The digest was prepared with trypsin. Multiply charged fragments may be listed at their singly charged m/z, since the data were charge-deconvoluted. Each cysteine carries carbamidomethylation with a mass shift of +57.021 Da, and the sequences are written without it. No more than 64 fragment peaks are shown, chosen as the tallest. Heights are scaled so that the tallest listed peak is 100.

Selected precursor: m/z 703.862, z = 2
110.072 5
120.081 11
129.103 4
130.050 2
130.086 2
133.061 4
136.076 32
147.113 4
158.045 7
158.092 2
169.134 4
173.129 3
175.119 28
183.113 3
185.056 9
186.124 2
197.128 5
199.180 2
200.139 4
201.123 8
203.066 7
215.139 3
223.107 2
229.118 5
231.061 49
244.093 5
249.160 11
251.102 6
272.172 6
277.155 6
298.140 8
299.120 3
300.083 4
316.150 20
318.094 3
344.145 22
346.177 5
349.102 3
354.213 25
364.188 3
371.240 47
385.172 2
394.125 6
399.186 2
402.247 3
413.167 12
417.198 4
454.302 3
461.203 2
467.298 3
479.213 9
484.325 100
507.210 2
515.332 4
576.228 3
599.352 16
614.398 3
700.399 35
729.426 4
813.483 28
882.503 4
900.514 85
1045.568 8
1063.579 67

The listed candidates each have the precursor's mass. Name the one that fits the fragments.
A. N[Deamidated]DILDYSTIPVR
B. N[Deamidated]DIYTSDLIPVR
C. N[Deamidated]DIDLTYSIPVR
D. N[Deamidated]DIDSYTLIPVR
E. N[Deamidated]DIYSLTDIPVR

E, N[Deamidated]DIYSLTDIPVR.

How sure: 0.98
Peak annotations:
| m/z | ion |
|---|---|
| 175.119 | y1 |
| 371.240 | y3 |
| 484.325 | y4 |
| 599.352 | y5 |
| 700.399 | y6 |
| 813.483 | y7 |
| 900.514 | y8 |
| 1063.579 | y9 |
| 231.061 | b2 |
| 344.145 | b3 |
| 507.210 | b4 |
| 158.092 | y1-NH3 |
| 354.213 | y3-NH3 |
| 467.298 | y4-NH3 |
| 882.503 | y8-H2O |
| 1045.568 | y9-H2O |
| 576.228 | b5-H2O |
| 203.066 | a2 |
| 316.150 | a3 |
| 479.213 | a4 |
| 169.134 | internal PV-CO |
| 173.129 | internal SL-CO |
| 183.113 | internal SL-H2O |
| 197.128 | internal PV |
| 201.123 | internal SL |
| 215.139 | internal LT |
| 223.107 | internal YS-CO |
| 229.118 | internal DI |
| 249.160 | internal IY-CO |
| 251.102 | internal YS |
| 277.155 | internal IY |
| 346.177 | internal IYS-H2O |
| 364.188 | internal IYS |
| 417.198 | internal SLTD |
| 136.076 | immonium Y |